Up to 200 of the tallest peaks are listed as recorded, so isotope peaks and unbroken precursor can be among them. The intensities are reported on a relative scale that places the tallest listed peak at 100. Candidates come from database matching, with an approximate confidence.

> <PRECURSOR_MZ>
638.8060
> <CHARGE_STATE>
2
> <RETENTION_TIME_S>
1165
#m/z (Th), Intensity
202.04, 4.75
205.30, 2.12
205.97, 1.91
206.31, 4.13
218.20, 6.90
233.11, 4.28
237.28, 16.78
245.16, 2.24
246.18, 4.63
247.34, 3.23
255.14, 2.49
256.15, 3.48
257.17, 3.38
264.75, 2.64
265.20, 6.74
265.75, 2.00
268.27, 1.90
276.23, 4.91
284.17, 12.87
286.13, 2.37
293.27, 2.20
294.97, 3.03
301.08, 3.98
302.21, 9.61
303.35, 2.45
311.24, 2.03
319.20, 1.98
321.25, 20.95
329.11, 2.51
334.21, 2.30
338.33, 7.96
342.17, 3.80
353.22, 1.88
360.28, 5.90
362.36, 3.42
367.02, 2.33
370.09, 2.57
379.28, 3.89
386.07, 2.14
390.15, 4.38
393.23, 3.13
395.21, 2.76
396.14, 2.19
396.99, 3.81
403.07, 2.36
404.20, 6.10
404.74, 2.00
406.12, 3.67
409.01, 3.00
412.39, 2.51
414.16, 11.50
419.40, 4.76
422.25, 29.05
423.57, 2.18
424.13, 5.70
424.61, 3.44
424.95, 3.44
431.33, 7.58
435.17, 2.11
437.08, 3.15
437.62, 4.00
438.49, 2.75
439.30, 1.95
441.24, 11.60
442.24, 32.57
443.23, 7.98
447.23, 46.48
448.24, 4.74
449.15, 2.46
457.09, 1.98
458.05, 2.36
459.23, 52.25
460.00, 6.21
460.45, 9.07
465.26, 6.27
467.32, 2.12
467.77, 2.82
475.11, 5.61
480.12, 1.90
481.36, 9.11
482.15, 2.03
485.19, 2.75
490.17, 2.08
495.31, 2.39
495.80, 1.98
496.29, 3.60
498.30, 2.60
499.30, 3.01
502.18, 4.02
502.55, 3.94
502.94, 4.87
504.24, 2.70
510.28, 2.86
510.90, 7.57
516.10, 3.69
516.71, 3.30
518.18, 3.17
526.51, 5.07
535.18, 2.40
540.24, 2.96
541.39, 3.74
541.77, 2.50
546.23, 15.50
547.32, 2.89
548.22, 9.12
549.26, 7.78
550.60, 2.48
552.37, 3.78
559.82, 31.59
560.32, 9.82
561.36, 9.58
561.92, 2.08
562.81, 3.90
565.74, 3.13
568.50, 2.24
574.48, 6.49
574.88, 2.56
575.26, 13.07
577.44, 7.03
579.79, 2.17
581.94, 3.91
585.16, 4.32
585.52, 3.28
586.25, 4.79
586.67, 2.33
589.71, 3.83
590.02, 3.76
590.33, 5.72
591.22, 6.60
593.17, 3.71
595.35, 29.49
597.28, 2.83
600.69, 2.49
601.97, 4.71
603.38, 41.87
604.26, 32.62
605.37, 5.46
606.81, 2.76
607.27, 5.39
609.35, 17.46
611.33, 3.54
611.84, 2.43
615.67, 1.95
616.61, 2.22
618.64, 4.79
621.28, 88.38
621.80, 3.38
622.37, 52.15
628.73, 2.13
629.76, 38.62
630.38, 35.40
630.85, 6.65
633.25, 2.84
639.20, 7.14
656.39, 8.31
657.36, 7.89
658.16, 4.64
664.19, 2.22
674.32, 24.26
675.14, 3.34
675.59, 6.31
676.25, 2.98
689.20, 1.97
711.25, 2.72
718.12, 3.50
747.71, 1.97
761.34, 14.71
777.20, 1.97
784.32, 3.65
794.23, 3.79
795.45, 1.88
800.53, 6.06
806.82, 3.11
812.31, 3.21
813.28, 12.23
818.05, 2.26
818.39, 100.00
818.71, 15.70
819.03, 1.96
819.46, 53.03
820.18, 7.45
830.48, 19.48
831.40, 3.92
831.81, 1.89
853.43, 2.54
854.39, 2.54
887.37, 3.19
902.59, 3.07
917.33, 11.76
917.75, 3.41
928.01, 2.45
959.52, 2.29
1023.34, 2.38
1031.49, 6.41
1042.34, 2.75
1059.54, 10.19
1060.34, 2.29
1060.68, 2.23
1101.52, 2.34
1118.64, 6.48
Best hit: SASNVGSAGVGGDAK - 0.99
Modifications: none; Chemical formula: C50H85N17O22; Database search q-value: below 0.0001; Organism: Prymnesium parvum; Neutral mass: 1275.597 Da
Ions assigned: 818.39 -> y10 | 459.23 -> b5 | 447.23 -> y5 | 603.38 -> y7 | 629.76 -> precursor-H2O 2+ | 442.24 -> b5-NH3 | 559.82 -> y13 2+ | 595.35 -> y14 2+ | 674.32 -> y8 or b8 | 830.48 -> b10 | 546.23 -> y6 | 761.34 -> y9 | 575.26 -> a7 | 441.24 -> b5-H2O | 1059.54 -> b13 | 302.21 -> y7 2+ | 656.39 -> y8-H2O or b8-H2O | 443.23 -> b5-NH3 13C | 448.24 -> y5 13C | 246.18 -> b3 | 390.15 -> y4 | 831.40 -> b10 13C | 342.17 -> b4-H2O | 547.32 -> y6 13C

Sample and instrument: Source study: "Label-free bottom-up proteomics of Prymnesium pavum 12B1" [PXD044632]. Organism: Prymnesium parvum. The protein sample was treated with trypsin for digestion. Peptides were fragmented with CID and the spectra were recorded on Orbitrap Fusion. Fragments were measured at unit resolution, so match them within 0.5 m/z.